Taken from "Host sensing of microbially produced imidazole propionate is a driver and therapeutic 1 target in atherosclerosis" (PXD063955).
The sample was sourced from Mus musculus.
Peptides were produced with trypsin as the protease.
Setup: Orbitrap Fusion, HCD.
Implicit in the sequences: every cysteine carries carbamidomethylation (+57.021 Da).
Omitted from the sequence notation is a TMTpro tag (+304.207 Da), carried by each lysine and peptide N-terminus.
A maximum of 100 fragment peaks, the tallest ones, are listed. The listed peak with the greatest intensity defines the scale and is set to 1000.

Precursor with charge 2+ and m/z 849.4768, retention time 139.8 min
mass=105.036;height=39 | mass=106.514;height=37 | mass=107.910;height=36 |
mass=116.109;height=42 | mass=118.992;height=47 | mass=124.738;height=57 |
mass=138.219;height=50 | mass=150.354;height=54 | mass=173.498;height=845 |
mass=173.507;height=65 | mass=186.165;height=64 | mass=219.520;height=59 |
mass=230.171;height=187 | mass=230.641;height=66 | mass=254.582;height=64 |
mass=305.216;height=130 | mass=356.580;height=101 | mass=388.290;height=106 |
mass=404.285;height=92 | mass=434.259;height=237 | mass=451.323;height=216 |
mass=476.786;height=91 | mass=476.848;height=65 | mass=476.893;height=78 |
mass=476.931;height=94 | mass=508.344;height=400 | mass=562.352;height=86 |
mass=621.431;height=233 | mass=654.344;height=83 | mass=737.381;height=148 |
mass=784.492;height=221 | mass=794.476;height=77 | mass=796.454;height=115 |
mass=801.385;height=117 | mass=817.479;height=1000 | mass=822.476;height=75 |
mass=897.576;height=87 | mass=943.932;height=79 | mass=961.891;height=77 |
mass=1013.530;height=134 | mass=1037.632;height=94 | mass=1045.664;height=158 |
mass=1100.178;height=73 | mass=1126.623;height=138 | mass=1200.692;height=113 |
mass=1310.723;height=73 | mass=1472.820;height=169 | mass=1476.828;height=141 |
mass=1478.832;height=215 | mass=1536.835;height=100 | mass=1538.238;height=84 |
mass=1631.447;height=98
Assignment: EYGM(ox)IYLGK (confidence 99%)
From protein: Staphylococcal nuclease domain-containing protein 1 (Snd1, Q78PY7)
Position in protein: 108-116
Fragment annotation:
451.323,y(1)
508.344,y(2)
621.431,y(3)
784.492,y(4)
897.576,y(5)
434.259,b(1)
654.344,b(3)
801.385,b(4)
1037.632,y(7)-CH4SO
737.381,b(4)-CH4SO
1013.530,b(6)-CH4SO
1126.623,b(7)-CH4SO
817.479,precursor-CH4SO++
305.216,intact tag